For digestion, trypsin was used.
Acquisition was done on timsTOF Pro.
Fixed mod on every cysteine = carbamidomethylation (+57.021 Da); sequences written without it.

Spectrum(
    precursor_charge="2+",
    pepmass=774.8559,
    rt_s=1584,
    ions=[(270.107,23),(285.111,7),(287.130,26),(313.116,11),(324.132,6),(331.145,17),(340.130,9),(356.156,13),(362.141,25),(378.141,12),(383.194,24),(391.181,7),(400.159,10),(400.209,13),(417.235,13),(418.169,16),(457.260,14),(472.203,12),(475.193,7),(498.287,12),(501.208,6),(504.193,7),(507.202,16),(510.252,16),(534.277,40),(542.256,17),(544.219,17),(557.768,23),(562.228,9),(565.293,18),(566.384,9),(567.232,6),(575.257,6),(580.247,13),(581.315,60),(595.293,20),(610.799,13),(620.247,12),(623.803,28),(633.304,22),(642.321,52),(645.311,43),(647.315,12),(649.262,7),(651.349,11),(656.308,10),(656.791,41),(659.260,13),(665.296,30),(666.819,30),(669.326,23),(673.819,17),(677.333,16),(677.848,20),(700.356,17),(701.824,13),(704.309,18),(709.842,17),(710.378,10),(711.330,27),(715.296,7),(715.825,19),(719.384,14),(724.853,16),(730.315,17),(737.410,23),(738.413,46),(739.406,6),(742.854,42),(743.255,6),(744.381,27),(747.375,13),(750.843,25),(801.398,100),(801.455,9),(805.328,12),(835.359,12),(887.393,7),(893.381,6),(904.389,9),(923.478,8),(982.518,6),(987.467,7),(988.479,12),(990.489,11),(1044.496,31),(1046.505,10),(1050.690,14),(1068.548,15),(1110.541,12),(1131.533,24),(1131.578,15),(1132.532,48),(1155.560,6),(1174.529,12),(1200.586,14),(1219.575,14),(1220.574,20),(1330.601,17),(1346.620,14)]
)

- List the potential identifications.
  1) MAQSSGWGVM[Oxidation]VSHR, firm, 99%

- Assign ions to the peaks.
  {"331.145": "b3", "400.159": "b4-H2O", "418.169": "b4", "498.287": "y4", "544.219": "b6-H2O", "557.768": "y10-NH3++", "562.228": "b6", "581.315": "y5-CH4SO", "645.311": "y5", "665.296": "y12-NH3++", "673.819": "y12++", "742.854": "precursor-CH4SO++", "744.381": "y6", "801.398": "y7", "805.328": "b8", "904.389": "b9", "923.478": "y8-CH4SO", "987.467": "y8", "1044.496": "y9", "1131.533": "y10", "1346.620": "y12"}

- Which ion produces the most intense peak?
  Ion: y7. m/z: 801.398. Corresponds to the last 7 residues (GVMVSHR), charge 1+.

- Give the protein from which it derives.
  phosphopyruvate hydratase (A0A8C2BD00, Cyprinus carpio), residues 374 to 387; it is shared, with other genes numbering 28.

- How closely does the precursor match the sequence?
  The m/z calculates to 774.8559, so the error is 0.0 ppm.